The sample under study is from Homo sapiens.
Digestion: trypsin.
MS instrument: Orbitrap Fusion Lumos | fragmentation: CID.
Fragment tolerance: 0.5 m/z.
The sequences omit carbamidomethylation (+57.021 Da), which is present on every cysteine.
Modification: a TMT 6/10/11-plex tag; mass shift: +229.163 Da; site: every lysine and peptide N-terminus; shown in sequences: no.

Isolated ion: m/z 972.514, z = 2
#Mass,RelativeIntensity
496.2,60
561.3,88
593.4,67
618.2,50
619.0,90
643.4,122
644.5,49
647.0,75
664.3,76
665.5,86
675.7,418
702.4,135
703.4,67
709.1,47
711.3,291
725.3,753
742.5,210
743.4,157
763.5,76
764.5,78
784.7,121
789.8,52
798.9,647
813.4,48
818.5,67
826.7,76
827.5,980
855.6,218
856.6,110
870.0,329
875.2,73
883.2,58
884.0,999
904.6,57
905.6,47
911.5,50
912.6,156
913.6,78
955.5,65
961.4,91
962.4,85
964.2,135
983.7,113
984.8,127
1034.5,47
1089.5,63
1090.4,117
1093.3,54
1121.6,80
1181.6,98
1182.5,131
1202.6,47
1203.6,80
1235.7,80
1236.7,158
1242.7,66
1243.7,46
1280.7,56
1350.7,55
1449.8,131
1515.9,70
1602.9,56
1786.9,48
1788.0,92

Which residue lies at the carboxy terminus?
Residue: cysteine (C).

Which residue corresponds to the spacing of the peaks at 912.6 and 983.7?
That is a gap of 71.1, so it matches alanine (A) (residue mass 71.0).

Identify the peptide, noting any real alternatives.
ITQAVLGAHDGGVFGLC
Certainty: secure

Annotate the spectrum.
y4 496.2
b4 643.4
b4 iso1 644.5
b11^2 647.0
b12^2 675.7
b13^2 or b5-NH3 725.3
b5 742.5
b14^2 798.9
b6 855.6
b6 iso1 856.6
b7 912.6
b7 iso1 913.6
y9 961.4
b8 983.7
y11 1089.5
y12 1202.6
b10 1235.7

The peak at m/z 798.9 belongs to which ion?
The identity of the m/z 798.9 peak is b14^2: the first 14 residues (ITQAVLGAHDGGVF), charge 2+.